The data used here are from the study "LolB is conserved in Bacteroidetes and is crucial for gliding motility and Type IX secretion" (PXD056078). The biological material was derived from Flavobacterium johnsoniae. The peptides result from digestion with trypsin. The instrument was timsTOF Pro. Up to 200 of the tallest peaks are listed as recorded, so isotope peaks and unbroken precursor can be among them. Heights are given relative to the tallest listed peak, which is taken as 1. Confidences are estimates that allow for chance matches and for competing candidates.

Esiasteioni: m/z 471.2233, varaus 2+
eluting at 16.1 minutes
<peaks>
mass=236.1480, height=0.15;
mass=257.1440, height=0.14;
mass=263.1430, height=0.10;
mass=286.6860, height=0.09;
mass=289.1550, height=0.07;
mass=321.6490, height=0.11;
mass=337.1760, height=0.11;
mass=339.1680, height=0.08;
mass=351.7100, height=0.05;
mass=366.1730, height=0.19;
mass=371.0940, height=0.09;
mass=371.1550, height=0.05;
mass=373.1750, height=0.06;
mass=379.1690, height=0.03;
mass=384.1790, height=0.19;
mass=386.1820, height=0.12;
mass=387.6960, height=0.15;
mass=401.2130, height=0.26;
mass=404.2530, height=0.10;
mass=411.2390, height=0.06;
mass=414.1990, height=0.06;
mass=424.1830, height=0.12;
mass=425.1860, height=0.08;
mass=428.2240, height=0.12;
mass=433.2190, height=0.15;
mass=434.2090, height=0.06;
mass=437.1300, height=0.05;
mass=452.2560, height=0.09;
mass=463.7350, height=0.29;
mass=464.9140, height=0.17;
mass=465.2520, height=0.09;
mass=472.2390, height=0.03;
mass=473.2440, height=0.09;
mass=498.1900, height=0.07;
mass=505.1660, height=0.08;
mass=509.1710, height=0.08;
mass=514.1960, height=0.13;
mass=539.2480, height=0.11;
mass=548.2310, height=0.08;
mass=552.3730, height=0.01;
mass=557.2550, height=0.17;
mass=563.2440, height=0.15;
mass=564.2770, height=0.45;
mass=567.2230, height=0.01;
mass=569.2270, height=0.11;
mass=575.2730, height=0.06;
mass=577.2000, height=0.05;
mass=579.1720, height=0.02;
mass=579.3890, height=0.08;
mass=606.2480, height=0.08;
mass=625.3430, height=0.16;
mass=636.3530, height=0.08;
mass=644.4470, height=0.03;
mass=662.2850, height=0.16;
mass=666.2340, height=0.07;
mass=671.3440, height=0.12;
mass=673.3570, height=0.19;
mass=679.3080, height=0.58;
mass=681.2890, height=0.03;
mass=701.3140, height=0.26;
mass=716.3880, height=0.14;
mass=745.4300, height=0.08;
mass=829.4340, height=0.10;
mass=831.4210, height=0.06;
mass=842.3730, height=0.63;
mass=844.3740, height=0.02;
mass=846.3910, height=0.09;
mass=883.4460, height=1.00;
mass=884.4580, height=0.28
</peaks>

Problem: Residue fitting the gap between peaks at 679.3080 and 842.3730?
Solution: The spacing comes out at 163.0650. That corresponds to tyrosine (Y), residue mass 163.0633.

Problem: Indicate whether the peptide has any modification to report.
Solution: No reportable modification.

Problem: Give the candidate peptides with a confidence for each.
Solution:
1) VYDYPER 0.99

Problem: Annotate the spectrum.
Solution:
b2 263.1430
y3 401.2130
y4 564.2770
y5-17 662.2850
y5 679.3080
y6 842.3730